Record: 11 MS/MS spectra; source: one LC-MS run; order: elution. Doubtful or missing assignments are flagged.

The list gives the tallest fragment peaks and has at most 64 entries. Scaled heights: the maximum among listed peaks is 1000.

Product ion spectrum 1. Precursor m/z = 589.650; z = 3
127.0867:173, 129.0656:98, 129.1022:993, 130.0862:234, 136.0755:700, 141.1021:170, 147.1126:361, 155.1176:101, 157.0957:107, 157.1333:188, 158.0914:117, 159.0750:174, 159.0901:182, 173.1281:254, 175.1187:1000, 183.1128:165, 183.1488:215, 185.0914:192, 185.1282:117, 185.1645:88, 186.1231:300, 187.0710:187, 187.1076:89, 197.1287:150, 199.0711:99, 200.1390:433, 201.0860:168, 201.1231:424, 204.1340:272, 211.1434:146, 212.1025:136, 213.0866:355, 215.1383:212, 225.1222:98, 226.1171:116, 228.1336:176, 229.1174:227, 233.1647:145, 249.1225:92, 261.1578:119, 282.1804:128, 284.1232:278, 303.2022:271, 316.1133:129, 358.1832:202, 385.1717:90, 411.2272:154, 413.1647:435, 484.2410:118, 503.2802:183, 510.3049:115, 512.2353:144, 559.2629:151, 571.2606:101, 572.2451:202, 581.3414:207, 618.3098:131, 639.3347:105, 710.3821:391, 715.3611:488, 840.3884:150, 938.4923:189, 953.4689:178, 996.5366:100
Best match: GGGKPLAEIDLPDAEVGK at M+1 (99%)
Calculated mass: 1764.9258 Da
Ion assignments: y1-H2O (129.1022); y1-NH3 (130.0862); y1 (147.1126); y2-H2O (186.1231); y2-NH3 (187.1076); y2 (204.1340); int PLA (282.1804); int PDA (284.1232); y3 (303.2022); int DAE (316.1133); y7++ (358.1832); int PDAE (413.1647); y5 (503.2802); b6 (510.3049); int PDAEV (512.2353); b7 (581.3414); y6 (618.3098); int PLAEID (639.3347); b8 (710.3821); y7 (715.3611); b10 (938.4923)

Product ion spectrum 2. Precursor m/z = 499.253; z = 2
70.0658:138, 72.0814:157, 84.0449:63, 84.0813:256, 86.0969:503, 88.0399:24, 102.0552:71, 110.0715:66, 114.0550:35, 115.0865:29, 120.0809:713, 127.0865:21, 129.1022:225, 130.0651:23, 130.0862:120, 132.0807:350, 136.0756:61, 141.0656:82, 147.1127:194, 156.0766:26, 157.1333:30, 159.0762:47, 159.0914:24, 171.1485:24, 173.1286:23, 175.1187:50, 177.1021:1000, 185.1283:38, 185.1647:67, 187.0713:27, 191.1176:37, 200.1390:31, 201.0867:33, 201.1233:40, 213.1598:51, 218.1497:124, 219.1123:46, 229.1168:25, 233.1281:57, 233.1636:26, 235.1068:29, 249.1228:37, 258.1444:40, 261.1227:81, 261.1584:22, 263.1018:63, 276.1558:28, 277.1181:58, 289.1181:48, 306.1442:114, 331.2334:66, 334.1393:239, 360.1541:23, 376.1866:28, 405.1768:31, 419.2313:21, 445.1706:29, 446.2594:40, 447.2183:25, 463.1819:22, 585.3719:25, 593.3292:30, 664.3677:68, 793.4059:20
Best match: [Carbamidomethyl]-FEAFDLAK (85%)
Calculated mass: 996.4916 Da
Ion assignments: immonium E-H2O (84.0449); immonium K-NH3 (84.0813); immonium L/I (86.0969); immonium D (88.0399); immonium E (102.0552); immonium F (120.0809); y1-H2O (129.1022); y1-NH3 (130.0862); y1 (147.1127); int LA-CO (157.1333); a1 (177.1021); int LA (185.1283); int AF-CO (191.1176); y2-H2O (200.1390); int EA (201.0867); y2-NH3 (201.1233); y2 (218.1497); int AF (219.1123); int DL (229.1168); int FD-CO (235.1068); int FD (263.1018); a2 (306.1442); y3 (331.2334); b2 (334.1393); int FDL (376.1866); b3 (405.1768); y4 (446.2594); int EAFD (463.1819); y5 (593.3292); y6 (664.3677); y7 (793.4059)

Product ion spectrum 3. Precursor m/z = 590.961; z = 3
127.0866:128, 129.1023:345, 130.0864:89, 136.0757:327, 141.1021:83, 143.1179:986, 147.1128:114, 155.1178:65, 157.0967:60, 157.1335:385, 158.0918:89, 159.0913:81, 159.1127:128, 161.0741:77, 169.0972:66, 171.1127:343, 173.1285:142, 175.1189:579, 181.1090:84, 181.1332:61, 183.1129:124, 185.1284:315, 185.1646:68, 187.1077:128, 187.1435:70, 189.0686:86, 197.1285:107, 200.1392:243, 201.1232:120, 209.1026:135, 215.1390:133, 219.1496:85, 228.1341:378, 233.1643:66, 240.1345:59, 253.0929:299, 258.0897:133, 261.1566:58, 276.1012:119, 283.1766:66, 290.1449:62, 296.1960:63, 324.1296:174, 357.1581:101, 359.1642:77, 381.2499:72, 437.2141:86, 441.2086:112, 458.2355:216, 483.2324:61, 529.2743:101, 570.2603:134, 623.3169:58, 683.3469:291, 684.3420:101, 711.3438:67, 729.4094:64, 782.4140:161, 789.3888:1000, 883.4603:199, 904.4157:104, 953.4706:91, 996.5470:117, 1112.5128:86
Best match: GLGMSVIAHDPYAPADR at M+1 (99%)
Calculated mass: 1768.8567 Da
Ion assignments: immonium Y (136.0757); int AP-CO (141.1021); a2 (143.1179); int IA-CO (157.1335); y1-NH3 (158.0918); int SV-CO (159.1127); int GM-CO (161.0741); int AP (169.0972); b2 (171.1127); y1 (175.1189); int AH-CO (181.1090); int IA (185.1284); int SV (187.1077); int GM (189.0686); a3 (200.1392); int AH (209.1026); b3 (228.1341); int APA (240.1345); int HD (253.0929); int GMS-H2O (258.0897); int GMS (276.1012); y2 (290.1449); int AHD (324.1296); int IAHD (437.2141); y4-NH3 (441.2086); y4 (458.2355); y5 (529.2743); y7 (789.3888); y8 (904.4157); y10 (1112.5128)

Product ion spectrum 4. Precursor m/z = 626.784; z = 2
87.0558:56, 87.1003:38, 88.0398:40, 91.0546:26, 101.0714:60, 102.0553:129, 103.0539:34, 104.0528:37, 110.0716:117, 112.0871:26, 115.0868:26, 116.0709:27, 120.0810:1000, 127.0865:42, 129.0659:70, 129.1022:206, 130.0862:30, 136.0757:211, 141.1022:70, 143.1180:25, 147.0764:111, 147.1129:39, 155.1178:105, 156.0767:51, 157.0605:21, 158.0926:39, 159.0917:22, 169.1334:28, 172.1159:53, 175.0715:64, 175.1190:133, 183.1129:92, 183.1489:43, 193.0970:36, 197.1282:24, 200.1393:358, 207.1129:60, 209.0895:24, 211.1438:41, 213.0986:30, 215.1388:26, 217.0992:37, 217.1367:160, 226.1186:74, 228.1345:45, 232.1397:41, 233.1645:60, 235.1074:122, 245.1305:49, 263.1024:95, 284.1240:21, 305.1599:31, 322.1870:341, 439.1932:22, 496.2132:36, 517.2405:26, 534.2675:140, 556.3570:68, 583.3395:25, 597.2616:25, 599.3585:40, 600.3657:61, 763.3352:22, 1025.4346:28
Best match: NIFDNDPDFR (98%)
Calculated mass: 1251.5520 Da; Peptide ends: one end was not made by the enzyme
Ion assignments: a1 (87.0558); immonium D (88.0398); immonium R-NH3 (112.0871); immonium F (120.0810); y1-NH3 (158.0926); y1 (175.1190); a2 (200.1393); b2 (228.1345); int FD-CO (235.1074); int FD (263.1024); y2-NH3 (305.1599); y2 (322.1870); y4-NH3 (517.2405); y4 (534.2675); y6 (763.3352); y8 (1025.4346)

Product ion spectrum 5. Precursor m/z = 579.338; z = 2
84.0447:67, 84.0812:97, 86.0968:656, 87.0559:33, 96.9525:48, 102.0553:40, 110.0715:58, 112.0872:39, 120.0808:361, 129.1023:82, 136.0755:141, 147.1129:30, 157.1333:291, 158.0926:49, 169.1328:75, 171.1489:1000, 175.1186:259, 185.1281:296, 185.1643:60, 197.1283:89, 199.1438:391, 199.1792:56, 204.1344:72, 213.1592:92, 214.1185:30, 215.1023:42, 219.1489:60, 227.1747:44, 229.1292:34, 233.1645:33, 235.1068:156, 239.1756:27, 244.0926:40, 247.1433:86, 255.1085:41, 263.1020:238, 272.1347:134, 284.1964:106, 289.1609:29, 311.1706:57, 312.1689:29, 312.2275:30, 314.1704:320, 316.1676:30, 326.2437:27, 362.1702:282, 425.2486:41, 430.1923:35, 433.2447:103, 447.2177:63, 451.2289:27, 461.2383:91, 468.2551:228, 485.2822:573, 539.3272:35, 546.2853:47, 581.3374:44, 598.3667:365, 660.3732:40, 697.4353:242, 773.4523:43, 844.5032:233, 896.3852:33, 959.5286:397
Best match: VVDFVIPVNR (99%)
Calculated mass: 1156.6604 Da
Ion assignments: immonium L/I (86.0968); immonium N (87.0559); immonium R-NH3 (112.0872); immonium F (120.0808); y1-NH3 (158.0926); int PV-CO (169.1328); a2 (171.1489); y1 (175.1186); int VI-CO (185.1643); int PV (197.1283); b2 (199.1438); int VI (213.1592); int VN (214.1185); int VD (215.1023); int FV-CO (219.1489); int DF-CO (235.1068); int FV (247.1433); int DF (263.1020); y2-NH3 (272.1347); y2 (289.1609); int PVN (311.1706); b3 (314.1704); int VDF (362.1702); a4 (433.2447); b4 (461.2383); y4-NH3 (468.2551); y4 (485.2822); y5-NH3 (581.3374); y5 (598.3667); y6 (697.4353); y7 (844.5032); y8 (959.5286)

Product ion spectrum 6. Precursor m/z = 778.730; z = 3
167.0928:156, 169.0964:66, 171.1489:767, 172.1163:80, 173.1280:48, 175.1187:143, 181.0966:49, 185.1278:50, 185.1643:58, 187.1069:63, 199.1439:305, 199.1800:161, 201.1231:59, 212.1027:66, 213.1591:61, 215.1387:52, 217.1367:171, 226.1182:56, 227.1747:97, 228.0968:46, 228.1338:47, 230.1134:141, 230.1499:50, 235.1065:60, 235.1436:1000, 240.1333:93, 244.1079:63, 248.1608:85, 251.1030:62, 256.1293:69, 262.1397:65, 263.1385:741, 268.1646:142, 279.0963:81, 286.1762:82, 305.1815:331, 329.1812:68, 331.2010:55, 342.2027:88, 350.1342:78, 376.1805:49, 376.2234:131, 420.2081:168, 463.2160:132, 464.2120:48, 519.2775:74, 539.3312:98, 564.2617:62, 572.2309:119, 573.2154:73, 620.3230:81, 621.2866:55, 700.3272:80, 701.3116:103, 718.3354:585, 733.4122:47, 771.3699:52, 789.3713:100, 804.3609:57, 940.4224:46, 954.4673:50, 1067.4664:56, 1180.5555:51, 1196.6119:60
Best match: VVSAAGWTATH[Carbamidomethyl]YATQLTVDGTK (35%)
Ion assignments: a2 (171.1489); b2 (199.1439); int SAA-H2O (212.1027); int SAA (230.1134); y2-H2O (230.1499); y2 (248.1608); b3-H2O (268.1646); b3 (286.1762); y3 (305.1815); int VSAA (329.1812); y4 (420.2081); int YATQ (464.2120); y5 (519.2775); y6 (620.3230); y7 (733.4122); y11 (1196.6119)

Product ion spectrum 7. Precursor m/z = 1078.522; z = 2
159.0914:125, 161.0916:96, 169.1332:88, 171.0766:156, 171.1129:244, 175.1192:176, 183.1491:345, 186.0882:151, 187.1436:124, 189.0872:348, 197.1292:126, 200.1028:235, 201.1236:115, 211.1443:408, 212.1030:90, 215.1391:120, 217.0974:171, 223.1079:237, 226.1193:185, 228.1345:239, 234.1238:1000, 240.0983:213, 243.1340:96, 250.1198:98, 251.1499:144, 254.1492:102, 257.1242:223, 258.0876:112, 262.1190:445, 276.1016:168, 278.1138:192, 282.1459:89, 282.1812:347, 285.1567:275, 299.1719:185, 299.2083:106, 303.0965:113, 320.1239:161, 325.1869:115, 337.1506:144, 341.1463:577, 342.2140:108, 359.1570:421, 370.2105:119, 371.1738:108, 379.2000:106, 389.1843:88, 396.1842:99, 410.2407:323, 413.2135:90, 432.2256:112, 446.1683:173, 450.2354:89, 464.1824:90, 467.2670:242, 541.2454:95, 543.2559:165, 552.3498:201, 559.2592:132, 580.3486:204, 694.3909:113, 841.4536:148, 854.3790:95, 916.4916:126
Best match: STC[Propionamide]TINYGSELPLAQGINFG (40%)
Ion assignments: a2 (161.0916); b2-H2O (171.0766); b2 (189.0872); y2 (223.1079); y3-NH3 (320.1239); y3 (337.1506); y4-H2O (432.2256); b4-H2O (446.1683); y4 (450.2354); b4 (464.1824); b5-H2O (559.2592); b7 (854.3790); y9 (916.4916)

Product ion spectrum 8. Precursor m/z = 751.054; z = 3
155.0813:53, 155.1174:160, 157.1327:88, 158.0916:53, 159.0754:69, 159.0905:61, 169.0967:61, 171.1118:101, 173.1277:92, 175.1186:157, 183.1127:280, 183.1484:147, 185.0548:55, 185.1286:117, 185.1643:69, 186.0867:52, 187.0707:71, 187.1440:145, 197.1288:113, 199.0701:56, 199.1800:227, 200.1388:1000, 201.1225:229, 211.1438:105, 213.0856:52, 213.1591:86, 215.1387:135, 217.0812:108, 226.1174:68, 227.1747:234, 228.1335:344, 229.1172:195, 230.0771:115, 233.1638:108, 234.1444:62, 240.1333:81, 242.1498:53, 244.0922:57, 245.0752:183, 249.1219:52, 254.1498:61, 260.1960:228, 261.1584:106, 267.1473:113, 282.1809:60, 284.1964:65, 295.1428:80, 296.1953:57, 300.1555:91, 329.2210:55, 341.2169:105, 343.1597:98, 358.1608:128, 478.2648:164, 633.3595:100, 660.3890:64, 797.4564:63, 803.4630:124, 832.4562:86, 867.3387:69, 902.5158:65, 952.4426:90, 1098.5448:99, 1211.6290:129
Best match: NLIDELDNILGEDHATLDLK (90%)
Calculated mass: 2250.1380 Da; Peptide ends: one end was not made by the enzyme
Ion assignments: a2 (200.1388); b2 (228.1335); y2 (260.1960); int ILG (284.1964); int LGE (300.1555); b3 (341.2169); int LDN (343.1597); int IDE (358.1608); y6 (660.3890); y7 (797.4564); y10 (1098.5448); y11 (1211.6290)

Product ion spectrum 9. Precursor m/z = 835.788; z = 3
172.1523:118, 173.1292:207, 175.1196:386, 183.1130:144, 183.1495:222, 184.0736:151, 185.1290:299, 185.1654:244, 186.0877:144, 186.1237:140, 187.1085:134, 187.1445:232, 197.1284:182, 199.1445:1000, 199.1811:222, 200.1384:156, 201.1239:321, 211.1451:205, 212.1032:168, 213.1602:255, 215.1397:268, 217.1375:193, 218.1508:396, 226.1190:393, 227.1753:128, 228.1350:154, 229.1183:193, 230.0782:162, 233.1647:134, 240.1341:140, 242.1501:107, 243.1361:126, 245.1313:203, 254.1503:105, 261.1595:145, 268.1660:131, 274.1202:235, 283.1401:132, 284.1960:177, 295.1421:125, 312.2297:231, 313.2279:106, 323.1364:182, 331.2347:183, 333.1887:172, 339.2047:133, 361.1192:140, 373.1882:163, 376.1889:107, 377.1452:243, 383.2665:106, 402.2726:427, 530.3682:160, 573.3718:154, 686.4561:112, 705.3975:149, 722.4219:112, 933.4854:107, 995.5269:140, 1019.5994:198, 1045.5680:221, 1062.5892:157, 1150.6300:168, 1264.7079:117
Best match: none found

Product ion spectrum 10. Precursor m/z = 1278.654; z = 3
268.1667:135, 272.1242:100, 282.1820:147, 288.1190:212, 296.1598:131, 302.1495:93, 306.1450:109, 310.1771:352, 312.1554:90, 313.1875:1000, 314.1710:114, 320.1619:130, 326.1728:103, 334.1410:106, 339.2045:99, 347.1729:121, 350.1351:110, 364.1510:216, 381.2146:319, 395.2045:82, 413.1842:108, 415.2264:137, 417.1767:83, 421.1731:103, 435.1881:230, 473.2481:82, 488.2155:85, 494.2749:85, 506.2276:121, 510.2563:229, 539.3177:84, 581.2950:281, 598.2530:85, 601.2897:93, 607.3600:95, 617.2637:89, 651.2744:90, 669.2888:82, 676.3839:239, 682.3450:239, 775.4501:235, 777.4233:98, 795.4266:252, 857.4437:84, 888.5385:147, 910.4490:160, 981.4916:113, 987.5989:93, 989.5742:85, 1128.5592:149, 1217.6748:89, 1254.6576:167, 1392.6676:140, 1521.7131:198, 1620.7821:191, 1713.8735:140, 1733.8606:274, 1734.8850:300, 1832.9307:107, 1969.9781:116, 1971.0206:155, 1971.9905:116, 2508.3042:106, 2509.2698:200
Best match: LQAFTDAYAELTPALSGLHVLVETYFADLTAEAYK at M+2 (98%)
Calculated mass: 3830.9295 Da
Ion assignments: int AEA (272.1242); int PAL (282.1820); int TDA (288.1190); b3-NH3 (296.1598); int AFT-H2O (302.1495); int AYA (306.1450); y2 (310.1771); b3 (313.1875); int AEL (314.1710); int AFT (320.1619); int FAD (334.1410); int QAF (347.1729); int DAY (350.1351); int FTD (364.1510); y3 (381.2146); int SGLH (395.2045); int DAYA (421.1731); int AFTD (435.1881); y4 (510.2563); int PALSGL (539.3177); y5 (581.2950); y6 (682.3450); y7 (795.4266); y8 (910.4490); y9 (981.4916); y10 (1128.5592); y23++ (1254.6576); y12 (1392.6676); y13 (1521.7131); y14 (1620.7821); y15 (1733.8606); y16 (1832.9307); y17 (1969.9781); y23 (2508.3042)

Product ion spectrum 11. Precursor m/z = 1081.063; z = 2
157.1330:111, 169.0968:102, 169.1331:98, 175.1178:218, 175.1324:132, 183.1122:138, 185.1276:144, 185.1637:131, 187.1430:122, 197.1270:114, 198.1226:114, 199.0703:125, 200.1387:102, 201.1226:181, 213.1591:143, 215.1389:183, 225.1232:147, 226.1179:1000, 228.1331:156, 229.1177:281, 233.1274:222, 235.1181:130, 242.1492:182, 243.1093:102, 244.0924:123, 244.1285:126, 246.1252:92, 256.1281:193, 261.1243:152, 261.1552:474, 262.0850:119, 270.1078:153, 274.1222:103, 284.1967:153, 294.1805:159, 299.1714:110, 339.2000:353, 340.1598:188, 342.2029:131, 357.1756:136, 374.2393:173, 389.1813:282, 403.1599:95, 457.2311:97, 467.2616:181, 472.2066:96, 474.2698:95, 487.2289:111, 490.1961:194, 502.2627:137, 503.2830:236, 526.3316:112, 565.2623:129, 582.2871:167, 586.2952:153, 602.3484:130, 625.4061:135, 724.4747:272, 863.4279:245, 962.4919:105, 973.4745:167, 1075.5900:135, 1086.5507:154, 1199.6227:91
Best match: YPQLQDLDILVSC[Propionamide]VEINK (75%)
Ion assignments: a2 (233.1274); b2-H2O (243.1093); y2-NH3 (244.1285); b2 (261.1243); y2 (261.1552); int PQL (339.2000); int LDI (342.2029); int LQD (357.1756); y3 (374.2393); b3 (389.1813); int DLDI (457.2311); int PQLQ (467.2616); int QDLD (472.2066); a4 (474.2698); int SC[Propionamide]VE (490.1961); b4 (502.2627); y4 (503.2830); int PQLQD (582.2871); y5 (602.3484); y7 (863.4279); y8 (962.4919); b8 (973.4745); y9 (1075.5900); b9 (1086.5507); b10 (1199.6227)

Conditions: Enzymatic digestion was performed using trypsin. For these spectra the fragmentation method was HCD.